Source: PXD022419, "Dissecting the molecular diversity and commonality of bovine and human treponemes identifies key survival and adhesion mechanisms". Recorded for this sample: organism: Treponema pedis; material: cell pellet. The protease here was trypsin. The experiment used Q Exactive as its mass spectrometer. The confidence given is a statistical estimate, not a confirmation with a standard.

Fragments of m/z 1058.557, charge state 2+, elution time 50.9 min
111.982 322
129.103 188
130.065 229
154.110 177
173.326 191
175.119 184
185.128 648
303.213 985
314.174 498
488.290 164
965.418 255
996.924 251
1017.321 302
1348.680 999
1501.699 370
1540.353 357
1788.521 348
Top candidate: IAEINNIGLENAGIEFDKR - 90%
PTMs: none; Molecular formula: C92H150N26O31; Theoretical neutral mass: 2115.0960 Da; Bond coverage: 5 of 18; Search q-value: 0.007; Protein match: Dihydrolipoyl dehydrogenase (lpdA, S5ZZX2); Measured neutral mass: 2115.099 Da; Order not fixed by the main ion series: I1-A2, I4-I7, G8-D17
Peak annotations: 175.12 = y(1)+, 185.13 = b(2)+, 303.21 = y(2)+, 314.17 = b(3)+, 1348.68 = y(12)+